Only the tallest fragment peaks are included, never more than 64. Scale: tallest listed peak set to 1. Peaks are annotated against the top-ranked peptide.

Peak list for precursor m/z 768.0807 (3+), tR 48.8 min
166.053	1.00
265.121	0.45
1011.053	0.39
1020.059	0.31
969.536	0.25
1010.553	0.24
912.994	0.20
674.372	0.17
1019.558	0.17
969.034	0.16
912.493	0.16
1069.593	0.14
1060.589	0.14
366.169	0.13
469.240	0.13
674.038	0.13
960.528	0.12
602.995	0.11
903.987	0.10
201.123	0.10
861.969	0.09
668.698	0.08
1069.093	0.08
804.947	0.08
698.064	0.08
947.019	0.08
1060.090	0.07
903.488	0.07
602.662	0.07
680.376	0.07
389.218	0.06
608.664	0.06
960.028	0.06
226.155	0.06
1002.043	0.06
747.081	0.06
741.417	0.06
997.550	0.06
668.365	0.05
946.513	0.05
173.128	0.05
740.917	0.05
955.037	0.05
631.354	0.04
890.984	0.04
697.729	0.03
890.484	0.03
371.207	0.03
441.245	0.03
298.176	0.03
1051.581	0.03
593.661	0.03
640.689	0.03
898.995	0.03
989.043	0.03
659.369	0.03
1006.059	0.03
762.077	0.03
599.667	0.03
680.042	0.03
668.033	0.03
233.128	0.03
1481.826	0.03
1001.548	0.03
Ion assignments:
ion	m/z
y1 +M(ox)	166.053
y2 +V	265.121
y3 +T	366.169
b2 +KP	226.155
b3 +Y	389.218
b12^2	740.917
b13^2 +Q	804.947
b14^2 +N	861.969
b15^2 +T	912.493
b16^2 +L	969.034
b17^2 +T	1019.558
b18^2 +V	1069.093
y2-CH4SO	201.123
b3-H2O	371.207
b4-NH3	469.240
b15-H2O^2	903.488
b15-NH3^2	903.987
b16-H2O^2	960.028
b16-NH3^2	960.528
b17-H2O^2	1010.553
b17-NH3^2	1011.053
b18-H2O^2	1060.090
precursor-H2O^3	762.077
b12^2 iso1	741.417
b15^2 iso1	912.994
b16^2 iso1	969.536
b17^2 iso1	1020.059
b18-H2O^2 iso1	1060.589
b18^2 iso1	1069.593
What it could be: {"KPYPVRAKITYYQNTLTVM(ox)": "99%"}
Modified residues: oxidation on M19
Molecular formula: C106H168N26O29S
Calculated mass: 2301.2191 Da
Mass error: +0.5 ppm
Matched intensity: 73%
Protein match: Protein ERGIC-53 (LMAN1, P49257)
Measured neutral mass: 2301.220 Da

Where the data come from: The biological material was derived from Homo sapiens. Sample conditions: strain: LP-1; material: cell line MHC class I immunopeptides; extract: 35% acetonitrile C18 elution. These peptides were analyzed without prior protease digestion. The instrument was Q Exactive, and the fragmentation method was HCD.